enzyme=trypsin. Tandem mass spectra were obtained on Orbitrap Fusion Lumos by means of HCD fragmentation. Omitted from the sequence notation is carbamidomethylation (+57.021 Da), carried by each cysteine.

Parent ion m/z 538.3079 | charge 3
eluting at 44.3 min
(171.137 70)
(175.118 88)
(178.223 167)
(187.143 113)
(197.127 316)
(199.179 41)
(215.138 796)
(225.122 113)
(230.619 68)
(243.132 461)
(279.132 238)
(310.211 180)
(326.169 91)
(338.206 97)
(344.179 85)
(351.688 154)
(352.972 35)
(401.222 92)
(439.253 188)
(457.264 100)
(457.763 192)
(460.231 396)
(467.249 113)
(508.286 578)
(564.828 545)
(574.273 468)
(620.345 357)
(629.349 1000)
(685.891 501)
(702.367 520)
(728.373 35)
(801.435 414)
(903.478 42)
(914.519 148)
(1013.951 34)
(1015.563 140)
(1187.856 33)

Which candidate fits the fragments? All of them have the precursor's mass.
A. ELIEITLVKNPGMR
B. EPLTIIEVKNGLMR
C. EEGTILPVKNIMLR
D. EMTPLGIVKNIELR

A
b and y ions matched to peaks: 16 for A, 1 for B, 1 for C and 1 for D.

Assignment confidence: very strong, 99%
Ion assignments:
175.118: y1
460.231: y4
230.619: y4^2
574.273: y5
702.367: y6
351.688: y6^2
801.435: y7
401.222: y7^2
914.519: y8
457.763: y8^2
1015.563: y9
508.286: y9^2
564.828: y10^2
629.349: y11^2
685.891: y12^2
243.132: b2
620.345: y11-H2O^2
225.122: b2-H2O
338.206: b3-H2O
467.249: b4-H2O
215.138: a2
326.169: int EIT-H2O
344.179: int EIT
457.264: int IEIT